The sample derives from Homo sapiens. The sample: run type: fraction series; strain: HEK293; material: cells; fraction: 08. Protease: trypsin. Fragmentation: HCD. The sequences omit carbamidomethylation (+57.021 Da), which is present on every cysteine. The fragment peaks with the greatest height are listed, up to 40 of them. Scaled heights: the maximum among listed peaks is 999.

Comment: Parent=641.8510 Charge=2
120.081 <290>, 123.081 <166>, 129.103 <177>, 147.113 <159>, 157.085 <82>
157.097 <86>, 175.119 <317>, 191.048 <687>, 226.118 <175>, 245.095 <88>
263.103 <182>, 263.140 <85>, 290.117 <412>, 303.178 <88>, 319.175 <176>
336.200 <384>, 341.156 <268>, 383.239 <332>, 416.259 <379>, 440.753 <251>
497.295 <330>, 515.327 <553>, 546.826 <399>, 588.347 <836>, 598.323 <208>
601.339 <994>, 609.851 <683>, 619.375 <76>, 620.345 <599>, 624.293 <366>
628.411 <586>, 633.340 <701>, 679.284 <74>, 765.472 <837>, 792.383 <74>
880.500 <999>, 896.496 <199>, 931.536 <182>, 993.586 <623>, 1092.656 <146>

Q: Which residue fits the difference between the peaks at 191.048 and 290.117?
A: The difference is 99.069, which corresponds to valine (V), residue mass 99.068.

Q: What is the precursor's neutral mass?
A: The neutral mass is 1281.687 Da, from (m/z − 1.00728) × 2.

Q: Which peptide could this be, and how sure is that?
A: [Carbamyl]-M[Oxidation]VLDHLVIQR
Probability correct: 0.99
Lower-ranked matches: none

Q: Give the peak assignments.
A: 880.500 (y7); 765.472 (y6); 633.340 (precursor-NH3^2); 191.048 (b1); 609.851 (precursor-CH4SO^2); 993.586 (y8); 628.411 (y5); 515.327 (y4); 290.117 (b2); 546.826 (y9^2); 416.259 (y3); 383.239 (y6^2); 497.295 (y8^2); 175.119 (y1); 440.753 (y7^2); 226.118 (b2-CH4SO); 1092.656 (y9); 303.178 (y2)